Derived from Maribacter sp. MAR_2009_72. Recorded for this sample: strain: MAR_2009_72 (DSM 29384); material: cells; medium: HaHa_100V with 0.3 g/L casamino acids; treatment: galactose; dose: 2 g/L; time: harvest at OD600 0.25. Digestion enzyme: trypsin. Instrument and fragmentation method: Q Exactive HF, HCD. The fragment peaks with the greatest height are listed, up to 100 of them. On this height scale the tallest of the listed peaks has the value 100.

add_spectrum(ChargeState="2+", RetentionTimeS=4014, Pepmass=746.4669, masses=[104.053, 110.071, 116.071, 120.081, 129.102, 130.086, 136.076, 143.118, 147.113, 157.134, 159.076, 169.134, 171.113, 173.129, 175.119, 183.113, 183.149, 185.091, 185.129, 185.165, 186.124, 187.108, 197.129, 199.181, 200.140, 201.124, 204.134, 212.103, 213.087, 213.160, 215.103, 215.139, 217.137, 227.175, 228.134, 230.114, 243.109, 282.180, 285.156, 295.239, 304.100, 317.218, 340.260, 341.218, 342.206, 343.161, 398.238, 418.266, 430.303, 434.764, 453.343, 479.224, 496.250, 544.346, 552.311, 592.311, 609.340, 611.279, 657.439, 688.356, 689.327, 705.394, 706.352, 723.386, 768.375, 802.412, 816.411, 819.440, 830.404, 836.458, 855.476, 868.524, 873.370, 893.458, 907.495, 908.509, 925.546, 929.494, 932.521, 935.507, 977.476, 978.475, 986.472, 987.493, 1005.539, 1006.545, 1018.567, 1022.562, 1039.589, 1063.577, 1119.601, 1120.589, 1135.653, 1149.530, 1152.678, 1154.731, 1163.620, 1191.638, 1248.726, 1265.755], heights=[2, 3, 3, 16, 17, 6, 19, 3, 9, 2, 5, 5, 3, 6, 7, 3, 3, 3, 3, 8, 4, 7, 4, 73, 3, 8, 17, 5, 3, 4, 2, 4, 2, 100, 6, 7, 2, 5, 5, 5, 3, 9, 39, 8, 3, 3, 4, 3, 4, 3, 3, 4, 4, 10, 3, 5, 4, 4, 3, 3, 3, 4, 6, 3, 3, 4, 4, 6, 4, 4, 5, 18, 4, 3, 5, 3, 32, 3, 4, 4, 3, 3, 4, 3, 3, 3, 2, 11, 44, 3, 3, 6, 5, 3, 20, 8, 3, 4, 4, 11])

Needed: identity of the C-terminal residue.
Lysine, i.e. K.

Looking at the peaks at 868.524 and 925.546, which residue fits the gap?
A gap of 57.022 fits glycine (G), residue mass 57.021.

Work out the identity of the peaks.
y1 +K at 147.113, y2 +G at 204.134, y3 +L at 317.218, y4 +L at 430.303, y5 +N at 544.346, y8 +PNL at 868.524, y8^2 at 434.764, y9 +G at 925.546, y10 +N at 1039.589, y11 +I at 1152.678, y12 +I at 1265.755, b2 +II at 227.175, b3 +I at 340.260, b4 +I at 453.343, y1-H2O at 129.102, y1-NH3 at 130.086, y2-H2O at 186.124, y2-NH3 at 187.108, y10-NH3 at 1022.562, y11-NH3 at 1135.653, y12-NH3 at 1248.726, a2 at 199.181, int(LG-CO) at 143.118, int(LG) at 171.113, int(IN-CO) at 200.140, int(PN) at 212.103, int(IN) at 228.134, int(ING) at 285.156, int(IIN) at 341.218, int(IING) at 398.238, int(PNLNL) at 552.311

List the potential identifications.
IIIINGPNLNLLGK
Assignment confidence: 99%

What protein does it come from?
3-dehydroquinate dehydratase (aroQ, A0ABY0U5I9, Maribacter dokdonensis), residues 3 to 16; the same sequence is also encoded elsewhere (other genes: 1).

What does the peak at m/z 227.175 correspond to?
m/z 227.175, ion b2, the first 2 residues (II), charge 1+.

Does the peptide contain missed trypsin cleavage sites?
None.